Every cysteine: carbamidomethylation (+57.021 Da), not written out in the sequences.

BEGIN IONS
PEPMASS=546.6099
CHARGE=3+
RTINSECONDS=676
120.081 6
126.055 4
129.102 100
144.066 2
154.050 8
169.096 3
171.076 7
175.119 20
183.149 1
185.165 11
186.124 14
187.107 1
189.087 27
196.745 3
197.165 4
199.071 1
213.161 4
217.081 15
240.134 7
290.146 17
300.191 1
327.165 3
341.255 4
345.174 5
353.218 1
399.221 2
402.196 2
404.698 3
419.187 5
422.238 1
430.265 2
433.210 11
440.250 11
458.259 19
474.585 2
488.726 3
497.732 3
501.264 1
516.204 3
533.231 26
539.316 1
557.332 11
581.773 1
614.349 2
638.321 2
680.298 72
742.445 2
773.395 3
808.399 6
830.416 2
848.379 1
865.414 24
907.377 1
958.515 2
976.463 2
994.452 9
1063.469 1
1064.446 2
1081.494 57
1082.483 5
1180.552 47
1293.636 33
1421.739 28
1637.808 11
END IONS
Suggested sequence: SEKLVSEGKFNEDR
Assignment confidence: 0.99
PTMs: none
Explained intensity: 78%
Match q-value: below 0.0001
Neutral mass: 1636.808 Da
Order not shown by the fragments: S1-E2
Ions assigned:
- y1, 175.119
- y2, 290.146
- y3, 419.187
- y4, 533.231
- y5, 680.298
- y6, 808.399
- y6++, 404.698
- y7, 865.414
- y7++, 433.210
- y8, 994.452
- y8++, 497.732
- y9, 1081.494
- y10, 1180.552
- y11, 1293.636
- y12, 1421.739
- y12+++, 474.585
- b2, 217.081
- b3, 345.174
- b4, 458.259
- b5, 557.332
- b7, 773.395
- b8, 830.416
- b9, 958.515
- y4-NH3, 516.204
- y7-NH3, 848.379
- y8-H2O++, 488.726
- y9-H2O, 1063.469
- y9-NH3, 1064.446
- y10-H2O++, 581.773
- y11-H2O++, 638.321
- b2-H2O, 199.071
- b3-H2O, 327.165
- b4-H2O, 440.250
- b5-H2O, 539.316
- a2, 189.087
- a4, 430.265
- precursor, 1637.808
- internal-VS-H2O, 169.096
- internal-LV-CO, 185.165
- internal-GK, 186.124
- internal-VS, 187.107
- internal-LV, 213.161
- internal-LVS, 300.191
- internal-KLV, 341.255
- internal-SEGK, 402.196
- immonium F, 120.081

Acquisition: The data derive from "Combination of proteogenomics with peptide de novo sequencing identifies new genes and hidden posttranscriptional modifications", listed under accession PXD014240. The sample analysed here came from Sordaria macrospora. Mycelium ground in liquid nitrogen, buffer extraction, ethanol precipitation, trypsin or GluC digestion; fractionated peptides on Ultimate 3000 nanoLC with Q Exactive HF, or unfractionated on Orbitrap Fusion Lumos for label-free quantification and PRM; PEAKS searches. Conditions of this sample: strain: R19027 (wild type); genotype: wild type; genome: PRJNA391581; material: mycelium; time: 7 days; medium: BMM liquid medium; method: trypsin digestion, pH 8. Proteins were digested with trypsin.